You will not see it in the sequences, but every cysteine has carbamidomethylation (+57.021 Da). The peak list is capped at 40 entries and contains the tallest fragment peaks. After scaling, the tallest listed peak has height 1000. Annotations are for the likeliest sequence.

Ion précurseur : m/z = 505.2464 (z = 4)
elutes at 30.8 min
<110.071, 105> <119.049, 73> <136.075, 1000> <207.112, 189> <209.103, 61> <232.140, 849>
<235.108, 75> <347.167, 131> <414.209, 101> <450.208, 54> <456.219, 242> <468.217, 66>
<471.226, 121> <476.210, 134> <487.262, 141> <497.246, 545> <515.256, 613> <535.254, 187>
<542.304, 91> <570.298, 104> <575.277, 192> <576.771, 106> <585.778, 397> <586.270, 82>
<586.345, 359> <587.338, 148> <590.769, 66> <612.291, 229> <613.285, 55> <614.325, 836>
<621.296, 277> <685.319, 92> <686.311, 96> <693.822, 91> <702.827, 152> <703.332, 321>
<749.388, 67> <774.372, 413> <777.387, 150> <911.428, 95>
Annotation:
232.140	y2 +GR
347.167	y3 +D
476.210	y4 +E
575.277	y5 +V
703.332	y6 +Q
774.372	y7 +A
911.428	y8 +H
456.219	y8(2+)
535.254	y10(2+) +GT
585.778	y11(2+) +T
621.296	y12(2+) +A
702.827	y13(2+) +Y
414.209	b4
515.256	b5 +T
614.325	b6 +V
777.387	b7 +Y
685.319	y6-H2O
686.311	y6-NH3
576.771	y11-H2O(2+)
612.291	y12-H2O(2+)
693.822	y13-H2O(2+)
497.246	b5-H2O
487.262	a5
749.388	a7
207.112	YA-CO internal
209.103	HA internal
235.108	YA internal
110.071	imm(H)
136.075	imm(Y)
Best match: REGATVYATGTHAQVEDGR - 0.99
Mods: none | Molecular formula: C83H132N28O31 | Cleavages seen: 13 of 18 | Species: Homo sapiens | Precursor neutral mass: 2016.956 Da | Residues the ladder does not order: R1-A4, G10-T11, G18-R19

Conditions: Organism of origin: Homo sapiens. Fragmentation by HCD.